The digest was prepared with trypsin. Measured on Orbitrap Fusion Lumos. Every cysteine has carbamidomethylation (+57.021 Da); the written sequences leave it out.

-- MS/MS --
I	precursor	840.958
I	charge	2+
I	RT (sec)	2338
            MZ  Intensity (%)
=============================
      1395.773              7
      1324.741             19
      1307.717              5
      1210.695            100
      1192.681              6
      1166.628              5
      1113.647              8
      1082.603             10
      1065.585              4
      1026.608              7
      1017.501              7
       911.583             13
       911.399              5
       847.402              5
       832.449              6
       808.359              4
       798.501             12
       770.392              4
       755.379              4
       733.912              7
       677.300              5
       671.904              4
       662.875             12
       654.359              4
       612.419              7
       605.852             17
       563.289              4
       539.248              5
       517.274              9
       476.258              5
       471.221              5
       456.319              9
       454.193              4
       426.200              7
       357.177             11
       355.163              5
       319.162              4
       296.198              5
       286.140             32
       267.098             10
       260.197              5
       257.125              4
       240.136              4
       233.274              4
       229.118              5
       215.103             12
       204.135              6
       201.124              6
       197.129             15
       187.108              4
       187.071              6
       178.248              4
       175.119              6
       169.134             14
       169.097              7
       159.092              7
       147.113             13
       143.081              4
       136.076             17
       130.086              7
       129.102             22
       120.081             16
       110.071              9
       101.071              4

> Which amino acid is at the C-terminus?
Lysine, written K.

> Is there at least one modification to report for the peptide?
No, none to report.

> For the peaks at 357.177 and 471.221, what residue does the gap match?
The gap equals 114.044 and corresponds to asparagine (N), which has a residue mass of 114.043.

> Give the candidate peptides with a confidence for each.
- VDAANPSDLWRPVIK | firm, 99%

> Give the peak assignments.
1210.695: y10 | 286.140: b3 | 129.102: y1-H2O | 1324.741: y11 | 605.852: y10++ | 197.129: internal-PV | 169.134: internal-PV-CO | 147.113: y1 | 911.583: y7 | 798.501: y6 | 215.103: b2 | 662.875: y11++ | 357.177: b4 | 456.319: y4 | 1113.647: y9 | 733.912: y13++ | 159.092: Imm-W | 1026.608: y8 | 1395.773: y12 | 612.419: y5 | 130.086: y1-NH3 | 832.449: p-NH3++ | 1192.681: y10-H2O | 187.071: internal-DA | 201.124: internal-DL-CO | 1307.717: y11-NH3 | 260.197: y2 | 229.118: internal-DL | 471.221: b5 | 187.108: a2 | 257.125: internal-AAN | 654.359: y11-NH3++ | 454.193: b5-NH3 | 143.081: internal-AA

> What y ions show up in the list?
y1, y2, y4, y5, y6, y7, y8, y9, y10, y11, y12 and y13.

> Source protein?
Thiol:disulfide interchange protein DsbD (PIOMA14_I_1931, A0A0T7AN77), residues 218 to 232; the same sequence is also encoded elsewhere (other genes: 12).

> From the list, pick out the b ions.
b2, b3, b4 and b5.